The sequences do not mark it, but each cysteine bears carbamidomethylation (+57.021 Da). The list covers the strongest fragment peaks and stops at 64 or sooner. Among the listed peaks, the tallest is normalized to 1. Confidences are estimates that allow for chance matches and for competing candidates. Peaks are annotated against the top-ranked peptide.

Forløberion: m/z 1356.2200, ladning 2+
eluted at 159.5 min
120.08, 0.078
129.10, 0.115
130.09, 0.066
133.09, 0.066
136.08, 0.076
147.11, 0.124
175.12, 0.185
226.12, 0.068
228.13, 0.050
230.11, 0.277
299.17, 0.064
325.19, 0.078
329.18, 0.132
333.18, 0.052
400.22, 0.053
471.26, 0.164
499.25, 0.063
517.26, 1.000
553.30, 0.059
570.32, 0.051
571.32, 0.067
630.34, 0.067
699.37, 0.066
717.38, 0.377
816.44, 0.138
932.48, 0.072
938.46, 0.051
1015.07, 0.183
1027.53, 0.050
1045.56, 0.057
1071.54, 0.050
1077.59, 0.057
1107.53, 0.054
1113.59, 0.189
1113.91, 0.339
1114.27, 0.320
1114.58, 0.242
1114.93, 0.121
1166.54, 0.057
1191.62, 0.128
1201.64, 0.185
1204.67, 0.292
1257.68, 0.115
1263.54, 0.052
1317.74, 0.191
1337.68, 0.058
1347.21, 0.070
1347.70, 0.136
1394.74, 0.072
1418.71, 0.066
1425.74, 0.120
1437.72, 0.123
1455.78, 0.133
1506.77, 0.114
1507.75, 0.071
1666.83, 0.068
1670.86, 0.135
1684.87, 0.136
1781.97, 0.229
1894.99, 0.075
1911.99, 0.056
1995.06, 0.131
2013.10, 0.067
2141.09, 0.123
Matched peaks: F immonium = 120.08, y1-18 = 129.10, y1-17 = 130.09, y1 = 147.11, int(QV) = 228.13, b2 = 230.11, int(QVA) = 299.17, b3 = 329.18, y3 = 333.18, b4 = 400.22, b5 = 471.26, y5-18 = 499.25, y5 = 517.26, b6-17 = 553.30, b6 = 570.32, b6 isotope = 571.32, y6 = 630.34, b7 = 699.37, y7 = 717.38, y8 = 816.44, b11 = 1027.53, y24^2+ = 1191.62, y12 = 1204.67, y13 = 1317.74, precursor-17^2+ = 1347.21, b15 = 1506.77, b19 = 1894.99, y20-17 = 1995.06, y21 = 2141.09
Match: TQVAAVETGGITQHIGAFLVSLPSGEK as its M+1 isotope (prob. 70%); or TQVAAVETGGITQ[+0.9840]HIGAFLVSLPSGEK (prob. 20%)
The extra dalton could be deamidation or an isotope peak.
Taxon: Homo sapiens

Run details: Sample organism: Homo sapiens. Proteolysis was carried out with trypsin. Fragmentation was carried out by HCD.